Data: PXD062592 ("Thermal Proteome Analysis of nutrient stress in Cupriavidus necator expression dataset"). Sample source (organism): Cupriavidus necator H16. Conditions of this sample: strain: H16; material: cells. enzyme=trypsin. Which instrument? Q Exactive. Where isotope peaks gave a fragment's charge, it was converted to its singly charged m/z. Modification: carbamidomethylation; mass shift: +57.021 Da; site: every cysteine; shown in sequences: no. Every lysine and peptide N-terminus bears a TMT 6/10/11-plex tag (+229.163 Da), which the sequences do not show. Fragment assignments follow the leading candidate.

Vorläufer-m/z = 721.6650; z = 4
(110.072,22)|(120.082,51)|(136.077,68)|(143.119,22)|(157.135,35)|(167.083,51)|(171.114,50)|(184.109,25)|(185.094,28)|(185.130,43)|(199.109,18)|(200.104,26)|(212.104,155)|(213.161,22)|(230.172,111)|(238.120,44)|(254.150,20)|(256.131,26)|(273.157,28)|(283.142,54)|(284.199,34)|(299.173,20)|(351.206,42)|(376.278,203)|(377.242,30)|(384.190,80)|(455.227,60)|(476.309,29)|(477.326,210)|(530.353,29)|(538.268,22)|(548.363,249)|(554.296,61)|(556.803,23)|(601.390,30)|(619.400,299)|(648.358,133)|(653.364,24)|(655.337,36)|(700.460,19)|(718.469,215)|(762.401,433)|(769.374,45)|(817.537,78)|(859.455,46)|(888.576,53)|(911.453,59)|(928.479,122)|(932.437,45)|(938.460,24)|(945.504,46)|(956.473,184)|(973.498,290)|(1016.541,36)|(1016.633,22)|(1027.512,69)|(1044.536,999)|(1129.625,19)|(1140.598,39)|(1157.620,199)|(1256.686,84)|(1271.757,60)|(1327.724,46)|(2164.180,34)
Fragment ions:
y(1)	376.28
y(2)	477.33
y(3)	548.36
y(4)	619.40
y(5)	718.47
y(6)	817.54
y(7)	888.58
y(8)	1016.63
y(11)	1271.76
b(1)	377.24
b(2)	476.31
b(4)	648.36
b(5)	762.40
b(6)	859.46
b(7)	973.50
b(8)	1044.54
b(9)	1157.62
b(10)	1256.69
b(11)	1327.72
y(3)-18	530.35
y(4)-18	601.39
y(5)-18	700.46
b(7)-17	956.47
b(8)-17	1027.51
b(9)-17	1140.60
a(7)	945.50
a(8)	1016.54
a(9)	1129.63
internal VA-28	143.12
internal AI-28	157.14
internal PS-18	167.08
internal VA	171.11
internal NP-28	184.11
internal PS	185.09
internal AI	185.13
internal TP	199.11
internal AQ	200.10
internal NP	212.10
internal IV	213.16
internal PSA-18	238.12
internal PSA	256.13
internal PNA	283.14
internal AIV	284.20
internal NAI	299.17
internal PSAQ	384.19
internal PSAQA	455.23
internal PSAQAV	554.30
imm(F)	120.08
intact tag	230.17
Likeliest peptide: FVGDNPNAIVAIATPSAQAVVAATK
Match confidence: secure, 99%
Other candidates: none in contention
PTMs: only the fixed ones
Theoretical neutral mass: 2882.6271 Da
Mass error: +1.3 ppm
Matched intensity: 89%
Bonds covered: 19 of 24
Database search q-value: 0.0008
Protein match: ABC transporter substrate-binding protein (H16_A1399, Q0KBT6)
Position in protein: 87-111
Neutral mass: 2882.631 Da